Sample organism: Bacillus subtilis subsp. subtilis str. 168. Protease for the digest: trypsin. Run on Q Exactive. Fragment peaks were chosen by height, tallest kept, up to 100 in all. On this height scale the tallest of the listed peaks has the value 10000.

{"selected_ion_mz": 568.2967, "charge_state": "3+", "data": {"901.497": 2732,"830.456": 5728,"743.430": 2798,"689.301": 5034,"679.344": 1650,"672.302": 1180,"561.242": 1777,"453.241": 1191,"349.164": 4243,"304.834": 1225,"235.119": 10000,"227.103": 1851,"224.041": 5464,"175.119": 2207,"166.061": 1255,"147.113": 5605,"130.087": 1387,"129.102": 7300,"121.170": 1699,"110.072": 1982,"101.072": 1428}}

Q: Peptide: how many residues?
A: Length: 15 residues.

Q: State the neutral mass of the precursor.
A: Neutral mass = 3 × (m/z − 1.00728) = 1701.868 Da.

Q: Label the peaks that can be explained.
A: imm(Q) 101.07, imm(H) 110.07, y1-H2O 129.10, y1-NH3 130.09, y1 147.11, int. PE 227.10, b2 235.12, b3 349.16, b5 561.24, b6 689.30, y6 743.43, y7 830.46, y8 901.50

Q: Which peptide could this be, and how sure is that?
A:
  PHNPDQLASPEKLEK (prob. 0.99)